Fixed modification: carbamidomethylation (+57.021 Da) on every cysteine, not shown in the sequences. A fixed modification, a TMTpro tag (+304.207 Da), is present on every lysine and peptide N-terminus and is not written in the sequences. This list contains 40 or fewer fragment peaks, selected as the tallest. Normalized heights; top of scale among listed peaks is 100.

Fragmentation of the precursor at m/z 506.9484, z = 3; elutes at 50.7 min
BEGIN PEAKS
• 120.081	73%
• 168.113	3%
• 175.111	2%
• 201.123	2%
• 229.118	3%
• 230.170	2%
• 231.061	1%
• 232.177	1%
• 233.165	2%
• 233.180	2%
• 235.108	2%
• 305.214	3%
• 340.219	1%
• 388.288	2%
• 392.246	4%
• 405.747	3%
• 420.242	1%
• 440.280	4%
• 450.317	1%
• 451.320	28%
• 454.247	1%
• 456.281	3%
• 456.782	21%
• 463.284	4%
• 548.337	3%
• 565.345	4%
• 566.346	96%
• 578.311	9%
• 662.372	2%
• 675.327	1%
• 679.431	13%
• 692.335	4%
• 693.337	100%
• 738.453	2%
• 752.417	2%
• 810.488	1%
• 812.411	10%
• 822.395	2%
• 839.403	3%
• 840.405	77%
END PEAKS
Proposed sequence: SADDFIDK - 0.99
Modifications: only the fixed ones; Elemental formula: C55[13C]14H109N11[15N]4O22; Calculated monoisotopic mass: 1517.8223 Da; Mass error: +0.7 ppm; Explained intensity: 86%; Bond coverage: 7 of 7; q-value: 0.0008; Taxon: Mus musculus; Measured neutral mass: 1517.823 Da
Peaks accounted for:
BEGIN PEAKS
• 120.081	73% <immonium F>
• 168.113	3% <unknown>
• 175.111	2% <unknown>
• 201.123	2% <internal ID-CO>
• 229.118	3% <internal ID>
• 230.170	2% <unknown>
• 231.061	1% <internal DD>
• 232.177	1% <unknown>
• 233.165	2% <unknown>
• 233.180	2% <unknown>
• 235.108	2% <unknown>
• 305.214	3% <intact tag>
• 340.219	1% <y3 2+>
• 388.288	2% <unknown>
• 392.246	4% <b1>
• 405.747	3% <unknown>
• 420.242	1% <unknown>
• 440.280	4% <unknown>
• 450.317	1% <unknown>
• 451.320	28% <y1>
• 454.247	1% <unknown>
• 456.281	3% <unknown>
• 456.782	21% <unknown>
• 463.284	4% <b2>
• 548.337	3% <y2-H2O>
• 565.345	4% <unknown>
• 566.346	96% <y2>
• 578.311	9% <b3>
• 662.372	2% <unknown>
• 675.327	1% <b4-H2O>
• 679.431	13% <y3>
• 692.335	4% <unknown>
• 693.337	100% <b4>
• 738.453	2% <unknown>
• 752.417	2% <unknown>
• 810.488	1% <unknown>
• 812.411	10% <a5>
• 822.395	2% <b5-H2O>
• 839.403	3% <unknown>
• 840.405	77% <b5>
END PEAKS

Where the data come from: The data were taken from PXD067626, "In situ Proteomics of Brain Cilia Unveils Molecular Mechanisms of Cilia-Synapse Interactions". Sample from Mus musculus. Recorded for this sample: extract: streptavidin-enriched biotinylated proteins; fraction: fraction 3. Enzyme used for proteolysis: trypsin. Fragmented by HCD.